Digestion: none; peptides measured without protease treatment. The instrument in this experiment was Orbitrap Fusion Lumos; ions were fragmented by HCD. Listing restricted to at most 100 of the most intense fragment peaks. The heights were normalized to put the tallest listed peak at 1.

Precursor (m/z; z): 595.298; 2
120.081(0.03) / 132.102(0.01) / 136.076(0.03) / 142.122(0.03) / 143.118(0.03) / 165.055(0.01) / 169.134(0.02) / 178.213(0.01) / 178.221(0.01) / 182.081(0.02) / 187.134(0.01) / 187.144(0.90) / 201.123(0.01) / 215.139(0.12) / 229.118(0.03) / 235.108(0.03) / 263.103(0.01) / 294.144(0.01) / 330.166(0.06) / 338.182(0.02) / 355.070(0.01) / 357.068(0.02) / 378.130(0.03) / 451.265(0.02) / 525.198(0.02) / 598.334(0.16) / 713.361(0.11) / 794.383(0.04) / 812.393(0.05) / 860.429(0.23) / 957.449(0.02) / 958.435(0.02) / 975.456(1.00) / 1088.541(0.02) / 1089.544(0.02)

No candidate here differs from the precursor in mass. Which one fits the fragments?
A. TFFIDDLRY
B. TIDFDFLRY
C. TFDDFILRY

TIDFDFLRY, choice B. How many b and y ions match? 4 for A, 10 for B and 4 for C.

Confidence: very strong, 99%
Labelled peaks:
immonium F	120.081
immonium Y	136.076
y1	182.081
a2	187.144
int. ID-CO	201.123
b2	215.139
int. ID	229.118
int. DF-CO	235.108
int. DF	263.103
b3	330.166
y2	338.182
int. DFD	378.130
y3	451.265
int. DFDF	525.198
y4	598.334
y5	713.361
y6	860.429
y7-H2O	957.449
y7-NH3	958.435
y7	975.456
y8	1088.541
y8 13C	1089.544